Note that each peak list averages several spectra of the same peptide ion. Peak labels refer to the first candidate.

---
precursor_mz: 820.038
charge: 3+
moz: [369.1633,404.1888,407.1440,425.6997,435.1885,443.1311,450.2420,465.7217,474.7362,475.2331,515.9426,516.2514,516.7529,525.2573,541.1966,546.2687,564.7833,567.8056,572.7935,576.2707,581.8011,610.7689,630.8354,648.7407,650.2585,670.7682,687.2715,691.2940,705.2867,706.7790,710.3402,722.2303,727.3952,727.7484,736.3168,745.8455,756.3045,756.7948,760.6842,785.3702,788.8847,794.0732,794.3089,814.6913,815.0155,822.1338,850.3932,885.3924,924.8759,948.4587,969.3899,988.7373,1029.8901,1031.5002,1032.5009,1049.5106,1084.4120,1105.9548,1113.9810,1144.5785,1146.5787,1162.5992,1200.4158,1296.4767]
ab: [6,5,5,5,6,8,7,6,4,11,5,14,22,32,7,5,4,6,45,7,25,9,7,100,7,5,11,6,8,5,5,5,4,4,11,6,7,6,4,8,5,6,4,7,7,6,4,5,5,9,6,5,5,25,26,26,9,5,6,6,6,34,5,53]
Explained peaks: y5 576.2707 | y6 691.2940 | y8 969.3899 | y9 1084.4120 | y11 1296.4767 | y11++ 648.7407 | y12++ 705.2867 | b7 736.3168 | b9 948.4587 | b9++ 474.7362 | b10 1049.5106 | b10++ 525.2573 | b11 1162.5992 | b11++ 581.8011 | b20++ 1113.9810 | b5-H2O 546.2687 | b9-H2O++ 465.7217 | b10-H2O 1031.5002 | b10-H2O++ 516.2514 | b11-H2O 1144.5785 | b11-H2O++ 572.7935 | int(PDDD) 443.1311 | b10-H2O iso1 1032.5009
Putative IDs:
- PLESHGDIVTIPDDDYDQSEGR (fairly high, 90%)
Formula: C103H156N28O42
Cleavages seen: 9 of 21

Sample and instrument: This one is from Zea mays. Fragmented by CID.